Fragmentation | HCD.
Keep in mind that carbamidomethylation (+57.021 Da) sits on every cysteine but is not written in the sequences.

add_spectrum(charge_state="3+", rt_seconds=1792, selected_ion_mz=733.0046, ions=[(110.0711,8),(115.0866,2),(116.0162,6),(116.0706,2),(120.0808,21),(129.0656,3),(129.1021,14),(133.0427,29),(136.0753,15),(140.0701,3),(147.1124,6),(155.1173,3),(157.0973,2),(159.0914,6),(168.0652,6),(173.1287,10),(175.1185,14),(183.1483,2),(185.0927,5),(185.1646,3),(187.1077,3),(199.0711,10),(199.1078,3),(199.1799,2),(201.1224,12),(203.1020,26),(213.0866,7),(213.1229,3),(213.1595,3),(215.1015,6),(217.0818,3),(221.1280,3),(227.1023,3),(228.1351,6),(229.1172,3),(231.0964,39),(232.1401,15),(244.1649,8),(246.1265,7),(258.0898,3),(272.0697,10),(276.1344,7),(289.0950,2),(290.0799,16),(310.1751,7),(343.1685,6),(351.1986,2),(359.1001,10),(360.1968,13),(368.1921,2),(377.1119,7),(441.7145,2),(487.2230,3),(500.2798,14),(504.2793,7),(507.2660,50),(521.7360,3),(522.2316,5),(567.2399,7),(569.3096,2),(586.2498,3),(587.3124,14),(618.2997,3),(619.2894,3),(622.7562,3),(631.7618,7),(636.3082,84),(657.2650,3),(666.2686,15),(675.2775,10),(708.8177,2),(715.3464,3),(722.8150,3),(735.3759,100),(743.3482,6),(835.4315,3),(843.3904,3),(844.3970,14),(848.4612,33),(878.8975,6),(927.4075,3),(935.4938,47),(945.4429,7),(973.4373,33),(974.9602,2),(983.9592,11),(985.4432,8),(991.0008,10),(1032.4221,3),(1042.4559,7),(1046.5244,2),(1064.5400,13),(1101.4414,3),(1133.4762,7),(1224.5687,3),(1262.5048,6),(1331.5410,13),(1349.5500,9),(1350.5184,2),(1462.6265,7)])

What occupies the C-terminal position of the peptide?
It is arginine (R).

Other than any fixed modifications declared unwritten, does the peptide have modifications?
No modifications to list.

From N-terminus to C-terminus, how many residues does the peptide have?
Number of residues: 18.

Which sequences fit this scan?
TELRSPCECESLVEFQGR
Assignment confidence: 99%

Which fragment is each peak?
120.0808 → immonium F
133.0427 → immonium C(cam)
157.0973 → int(SP-CO)
173.1287 → int(SL-CO)
175.1185 → y1
185.0927 → int(SP)
185.1646 → int(LV-CO)
199.0711 → int(ES-H2O)
201.1224 → int(SL)
203.1020 → a2
213.0866 → b2-H2O
213.1595 → int(LV)
217.0818 → int(ES)
229.1172 → int(VE)
231.0964 → b2
232.1401 → y2
258.0898 → int(PC)
272.0697 → int(CE-H2O)
276.1344 → int(FQ)
290.0799 → int(CE)
343.1685 → y3-NH3
359.1001 → int(CES-H2O)
360.1968 → y3
368.1921 → y6^2
377.1119 → int(CES)
487.2230 → b8^2
500.2798 → b4
507.2660 → y4
567.2399 → b9^2
569.3096 → b5-H2O
587.3124 → b5
618.2997 → y5-H2O
619.2894 → y5-NH3
622.7562 → b10-H2O^2
631.7618 → b10^2
636.3082 → y5
666.2686 → b11-H2O^2
675.2775 → b11^2
722.8150 → b12-H2O^2
735.3759 → y6
844.3970 → b7
848.4612 → y7
927.4075 → y15^2
935.4938 → y8
945.4429 → a8
973.4373 → b8
974.9602 → y16-H2O^2
983.9592 → y16^2
1046.5244 → y9-H2O
1064.5400 → y9
1133.4762 → b9
1224.5687 → y10
1262.5048 → b10
1331.5410 → b11-H2O
1349.5500 → b11
1462.6265 → b12